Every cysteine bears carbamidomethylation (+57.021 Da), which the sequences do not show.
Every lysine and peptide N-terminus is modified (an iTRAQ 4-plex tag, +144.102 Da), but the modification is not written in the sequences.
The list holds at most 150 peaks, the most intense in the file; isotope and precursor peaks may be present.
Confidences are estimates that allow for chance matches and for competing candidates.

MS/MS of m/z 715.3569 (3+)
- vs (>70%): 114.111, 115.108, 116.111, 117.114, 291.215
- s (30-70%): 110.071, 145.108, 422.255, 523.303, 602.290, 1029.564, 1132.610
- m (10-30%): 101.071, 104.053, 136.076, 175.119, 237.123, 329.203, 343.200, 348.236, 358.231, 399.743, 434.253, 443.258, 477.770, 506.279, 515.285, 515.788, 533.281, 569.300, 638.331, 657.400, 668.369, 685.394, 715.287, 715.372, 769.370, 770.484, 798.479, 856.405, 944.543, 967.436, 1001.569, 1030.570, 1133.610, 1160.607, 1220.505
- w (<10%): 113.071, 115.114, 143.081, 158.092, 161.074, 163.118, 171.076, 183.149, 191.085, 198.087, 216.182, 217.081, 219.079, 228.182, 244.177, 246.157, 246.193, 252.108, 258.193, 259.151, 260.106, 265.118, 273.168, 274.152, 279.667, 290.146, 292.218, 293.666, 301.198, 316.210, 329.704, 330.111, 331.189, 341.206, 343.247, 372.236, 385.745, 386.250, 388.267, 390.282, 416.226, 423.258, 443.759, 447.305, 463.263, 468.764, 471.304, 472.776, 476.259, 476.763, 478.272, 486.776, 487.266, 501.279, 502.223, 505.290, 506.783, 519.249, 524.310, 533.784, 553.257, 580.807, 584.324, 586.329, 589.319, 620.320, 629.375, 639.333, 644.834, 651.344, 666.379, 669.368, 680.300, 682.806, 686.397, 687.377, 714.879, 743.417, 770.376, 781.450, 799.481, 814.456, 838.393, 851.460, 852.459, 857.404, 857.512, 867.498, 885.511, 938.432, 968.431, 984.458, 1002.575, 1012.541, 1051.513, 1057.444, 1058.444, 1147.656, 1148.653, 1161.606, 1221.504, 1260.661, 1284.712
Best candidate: GRPMVISSGMQSMDTMK
Estimated confidence: 99%
Modified residues: only the fixed ones; Chemical formula: C82[13C]6H154N24[15N]2O27S4; Calculated mass: 2143.0502 Da; Precursor mass error: -0.6 ppm; Cleavages seen: 14 of 16; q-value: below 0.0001; From protein: N-acetylneuraminate-9-phosphate synthase (Nans, Q99J77); Observed mass: 2143.049 Da; Residues whose order the peaks leave open: G1-R2, P3-M4
Marked peaks: Q immonium (101.071), M immonium (104.053), reporter ion (114.111), reporter ion (115.108), reporter ion (115.114), reporter ion (116.111), reporter ion (117.114), intact tag (145.108), int SM-CO (191.085), int DT (217.081), int SM (219.079), int MQ (260.106), y1 (291.215), y1 iso1 (292.218), b4++ (293.666), b2-NH3 (341.206), b5++ (343.200), b2 (358.231), b6++ (399.743), y2 (422.255), y2 iso1 (423.258), b7-H2O++ (434.253), b7++ (443.258), b7++ iso1 (443.759), b8-H2O++ (477.770), b8-H2O++ iso1 (478.272), b8++ (486.776), y3-H2O (505.290), y3-NH3 (506.279), b9++ (515.285), b9++ iso1 (515.788), y3 (523.303), y3 iso1 (524.310), b4-NH3 (569.300), b10++ (580.807), b4 (586.329), y4-H2O (620.320), y4 (638.331), y4 iso1 (639.333), b11++ (644.834), a5 (657.400), b5-NH3 (668.369), b5-NH3 iso1 (669.368), b5 (685.394), b5 iso1 (686.397), y5 (769.370), y5 iso1 (770.376), a6 (770.484), b6-NH3 (781.450), b6 (798.479), b6 iso1 (799.481), y6-H2O (838.393), y6 (856.405), y6 iso1 (857.404), a7 (857.512), b7-H2O (867.498), b7 (885.511), y7-NH3 (967.436), y7-NH3 iso1 (968.431), y7 (984.458), a9 (1001.569), a9 iso1 (1002.575), b9-NH3 (1012.541), b9 (1029.564), b9 iso1 (1030.570), a10 (1132.610), a10 iso1 (1133.610), b10 (1160.607), b10 iso1 (1161.606)

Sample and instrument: Sample origin: Mus musculus. Recorded for this sample: material: sperm; itraq mix: Cmtm4 knockout and wild type. The proteins were cleaved with trypsin. Data acquired on Q Exactive.